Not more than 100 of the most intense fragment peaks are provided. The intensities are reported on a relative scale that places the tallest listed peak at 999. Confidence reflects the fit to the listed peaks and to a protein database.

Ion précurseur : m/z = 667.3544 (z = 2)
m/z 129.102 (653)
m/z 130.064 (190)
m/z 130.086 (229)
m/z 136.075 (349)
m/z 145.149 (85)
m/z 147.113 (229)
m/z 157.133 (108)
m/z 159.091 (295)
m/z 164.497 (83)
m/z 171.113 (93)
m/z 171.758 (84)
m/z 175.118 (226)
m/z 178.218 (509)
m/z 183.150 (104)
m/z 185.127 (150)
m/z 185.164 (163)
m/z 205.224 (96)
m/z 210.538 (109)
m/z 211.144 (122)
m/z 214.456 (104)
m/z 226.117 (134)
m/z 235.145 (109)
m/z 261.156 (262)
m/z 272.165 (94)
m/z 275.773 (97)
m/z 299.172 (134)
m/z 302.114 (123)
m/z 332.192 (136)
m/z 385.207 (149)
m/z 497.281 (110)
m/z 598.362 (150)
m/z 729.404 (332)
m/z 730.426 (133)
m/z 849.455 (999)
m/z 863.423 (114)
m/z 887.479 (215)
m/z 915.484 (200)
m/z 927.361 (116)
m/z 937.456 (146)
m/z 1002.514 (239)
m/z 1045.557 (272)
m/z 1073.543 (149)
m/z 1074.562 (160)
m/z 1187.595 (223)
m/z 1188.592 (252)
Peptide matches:
#1 RSQILMWSANK [99%]
Formula: C58H96N18O16S | Theoretical neutral mass: 1332.6972 Da | Explained intensity: 40% | Taxon: Homo sapiens | Precursor neutral mass: 1332.694 Da
Fragment ions:
m/z 129.102: y1-H2O
m/z 729.404: b6
m/z 159.091: W immonium
m/z 1045.557: a9
m/z 261.156: y2
m/z 1188.592: b10 isotope
m/z 1002.514: b8
m/z 130.086: y1-NH3
m/z 147.113: y1
m/z 1187.595: b10
m/z 915.484: b7
m/z 598.362: b5
m/z 1073.543: b9
m/z 332.192: y3

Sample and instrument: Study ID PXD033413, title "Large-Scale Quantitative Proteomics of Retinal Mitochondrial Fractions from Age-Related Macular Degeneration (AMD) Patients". The sample originates from Homo sapiens. Conditions of this sample: material: retinal pigment epithelium, organelle-enriched fraction; clinical group: early AMD (Minnesota Grading System stage 2). The digest was prepared with trypsin. Source instrument: Orbitrap Fusion Lumos.